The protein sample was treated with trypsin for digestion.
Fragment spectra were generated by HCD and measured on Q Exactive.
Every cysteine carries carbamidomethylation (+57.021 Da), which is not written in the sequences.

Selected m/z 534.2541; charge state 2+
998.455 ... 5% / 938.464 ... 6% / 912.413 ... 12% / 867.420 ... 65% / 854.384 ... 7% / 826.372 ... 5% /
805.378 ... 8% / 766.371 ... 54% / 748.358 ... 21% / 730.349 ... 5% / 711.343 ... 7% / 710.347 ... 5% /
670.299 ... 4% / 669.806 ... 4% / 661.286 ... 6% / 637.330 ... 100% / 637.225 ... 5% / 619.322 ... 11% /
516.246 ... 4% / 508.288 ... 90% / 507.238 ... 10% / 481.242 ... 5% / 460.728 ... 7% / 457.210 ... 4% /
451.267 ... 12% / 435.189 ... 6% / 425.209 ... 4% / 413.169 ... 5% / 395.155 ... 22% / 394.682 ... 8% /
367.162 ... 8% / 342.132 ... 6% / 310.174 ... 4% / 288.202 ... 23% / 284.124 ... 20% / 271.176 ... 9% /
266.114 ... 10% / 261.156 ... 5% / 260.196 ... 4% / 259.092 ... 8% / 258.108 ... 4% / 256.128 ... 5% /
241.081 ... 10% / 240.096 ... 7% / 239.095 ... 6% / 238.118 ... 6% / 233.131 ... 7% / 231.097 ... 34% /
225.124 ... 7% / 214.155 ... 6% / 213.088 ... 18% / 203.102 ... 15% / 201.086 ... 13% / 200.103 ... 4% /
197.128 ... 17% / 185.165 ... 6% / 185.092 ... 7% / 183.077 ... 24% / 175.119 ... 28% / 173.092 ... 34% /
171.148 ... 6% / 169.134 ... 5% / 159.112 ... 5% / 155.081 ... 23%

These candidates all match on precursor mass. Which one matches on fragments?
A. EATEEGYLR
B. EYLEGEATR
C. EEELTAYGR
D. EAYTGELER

A (EATEEGYLR).

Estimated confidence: 99%
Ions assigned:
ion	m/z
y1+	175.119
y2+	288.202
y3+	451.267
y4+	508.288
y5+	637.330
y6+	766.371
y7+	867.420
y8+	938.464
b2+	201.086
y2-NH3+	271.176
y5-H2O+	619.322
y6-H2O+	748.358
y7-H2O++	425.209
y8-H2O++	460.728
b2-H2O+	183.077
b3-H2O+	284.124
b4-H2O+	413.169
a2+	173.092
int TE-CO	203.102
int TE-H2O	213.088
int TE	231.097
int EE-H2O	241.081
int EE	259.092